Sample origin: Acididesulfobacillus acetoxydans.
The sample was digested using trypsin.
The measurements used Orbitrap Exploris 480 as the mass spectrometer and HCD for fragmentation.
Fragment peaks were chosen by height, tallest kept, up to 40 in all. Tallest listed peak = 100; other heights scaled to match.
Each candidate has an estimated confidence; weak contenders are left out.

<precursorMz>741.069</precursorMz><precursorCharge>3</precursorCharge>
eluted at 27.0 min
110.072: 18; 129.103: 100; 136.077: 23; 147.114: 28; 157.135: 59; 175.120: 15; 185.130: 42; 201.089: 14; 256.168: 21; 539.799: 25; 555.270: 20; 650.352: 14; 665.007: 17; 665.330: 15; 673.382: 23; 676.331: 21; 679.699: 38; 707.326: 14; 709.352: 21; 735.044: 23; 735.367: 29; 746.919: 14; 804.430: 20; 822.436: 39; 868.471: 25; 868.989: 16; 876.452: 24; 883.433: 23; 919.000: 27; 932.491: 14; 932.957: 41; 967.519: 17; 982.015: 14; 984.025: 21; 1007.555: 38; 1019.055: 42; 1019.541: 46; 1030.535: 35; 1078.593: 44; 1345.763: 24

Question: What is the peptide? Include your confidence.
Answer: ALAETKDFPGIAGKINFTAEK (99%)

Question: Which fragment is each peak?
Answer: 147.114 (y1), 709.352 (y6), 822.436 (y7), 1007.555 (y9), 1078.593 (y10), 539.799 (y10^2), 1345.763 (y13), 673.382 (y13^2), 746.919 (y14^2), 804.430 (y15^2), 868.471 (y16^2), 919.000 (y17^2), 1019.055 (y19^2), 679.699 (y19^3), 185.130 (b2), 256.168 (b3), 876.452 (b8), 1030.535 (b10), 129.103 (y1-18), 157.135 (a2), 201.089 (internal AE)